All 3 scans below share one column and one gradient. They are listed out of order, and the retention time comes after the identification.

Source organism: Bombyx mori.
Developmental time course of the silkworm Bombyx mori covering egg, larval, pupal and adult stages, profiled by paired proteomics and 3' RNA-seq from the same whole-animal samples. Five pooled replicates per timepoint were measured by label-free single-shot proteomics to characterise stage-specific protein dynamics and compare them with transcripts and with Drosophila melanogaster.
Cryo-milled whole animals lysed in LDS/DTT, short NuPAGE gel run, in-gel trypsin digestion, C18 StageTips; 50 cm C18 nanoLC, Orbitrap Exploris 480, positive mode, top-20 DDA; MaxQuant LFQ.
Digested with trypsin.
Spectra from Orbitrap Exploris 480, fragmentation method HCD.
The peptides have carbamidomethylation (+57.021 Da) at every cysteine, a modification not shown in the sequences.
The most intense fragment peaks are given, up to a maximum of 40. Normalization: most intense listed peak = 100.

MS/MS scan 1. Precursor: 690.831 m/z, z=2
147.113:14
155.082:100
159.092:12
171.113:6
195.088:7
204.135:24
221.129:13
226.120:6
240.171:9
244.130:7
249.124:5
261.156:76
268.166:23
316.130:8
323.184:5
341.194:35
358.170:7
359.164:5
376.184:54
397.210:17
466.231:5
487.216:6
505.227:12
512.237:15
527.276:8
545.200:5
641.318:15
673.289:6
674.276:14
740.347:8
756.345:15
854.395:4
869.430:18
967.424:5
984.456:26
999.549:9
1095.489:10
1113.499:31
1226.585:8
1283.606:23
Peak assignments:
b2	155.082
y3	341.194
y9	1113.499
y8	984.456
y2	204.135
b3	268.166
y11	1283.606
y7	869.430
b4	397.210
y6	756.345
b5	512.237
y5	641.318
y1	147.113
imm W	159.092
y9-H2O	1095.489
a3	240.171
b7	740.347
y4	527.276
y10	1226.585
internal-HG	195.088
internal-GI	171.113
y8-NH3	967.424
y3-H2O	323.184
b8	854.395
Peptide call: PGIEDLDNWHGK - 99%
tR = 88.9 min

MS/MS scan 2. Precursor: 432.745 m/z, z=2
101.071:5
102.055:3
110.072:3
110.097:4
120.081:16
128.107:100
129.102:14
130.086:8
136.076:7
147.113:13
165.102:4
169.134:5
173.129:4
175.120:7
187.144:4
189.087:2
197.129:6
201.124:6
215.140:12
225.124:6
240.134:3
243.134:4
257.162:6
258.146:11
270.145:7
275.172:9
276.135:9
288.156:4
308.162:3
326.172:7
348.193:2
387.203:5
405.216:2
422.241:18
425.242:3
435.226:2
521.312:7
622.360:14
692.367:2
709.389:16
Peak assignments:
a1	128.107
y3	422.241
y6	709.389
imm F	120.081
y5	622.360
y1-H2O	129.102
y1	147.113
a2	215.140
y2-NH3	258.146
internal-FQ	276.135
y2	275.172
y1-NH3	130.086
internal-STV-H2O	270.145
y4	521.312
b3-H2O	326.172
b2-H2O	225.124
y2-H2O	257.162
internal-TV	201.124
imm Q	101.071
b2	243.134
internal-STV	288.156
internal-TV-CO	173.129
b4-H2O	425.242
internal-STVF	435.226
internal-TVF	348.193
y6-NH3	692.367
y3-NH3	405.216
internal-ST	189.087
Peptide call: (+42.01)-LSTVFQK - 85%; or anything else - 15%
tR = 70.4 min

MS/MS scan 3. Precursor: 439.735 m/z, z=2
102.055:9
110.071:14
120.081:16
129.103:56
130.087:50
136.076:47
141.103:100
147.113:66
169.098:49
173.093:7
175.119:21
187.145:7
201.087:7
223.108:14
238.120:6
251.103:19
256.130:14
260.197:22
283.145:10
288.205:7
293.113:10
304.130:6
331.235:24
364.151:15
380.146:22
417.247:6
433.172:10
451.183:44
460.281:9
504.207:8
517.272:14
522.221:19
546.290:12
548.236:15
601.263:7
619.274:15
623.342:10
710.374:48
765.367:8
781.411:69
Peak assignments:
a2	141.103
y7	781.411
y1	147.113
y1-H2O	129.103
y1-NH3	130.087
b2	169.098
y6	710.374
imm Y	136.076
internal-ASYE	451.183
y3	331.235
internal-SYE	380.146
y2	260.197
internal-SY	251.103
b6	619.274
b5	548.236
internal-YEA	364.151
b3	256.130
internal-SY-CO	223.108
internal-YE	293.113
y5	623.342
imm E	102.055
y4	460.281
internal-EA-CO	173.093
internal-EA	201.087
b6-H2O	601.263
b3-H2O	238.120
Peptide call: PASYEAIK - 99%
tR = 37.3 min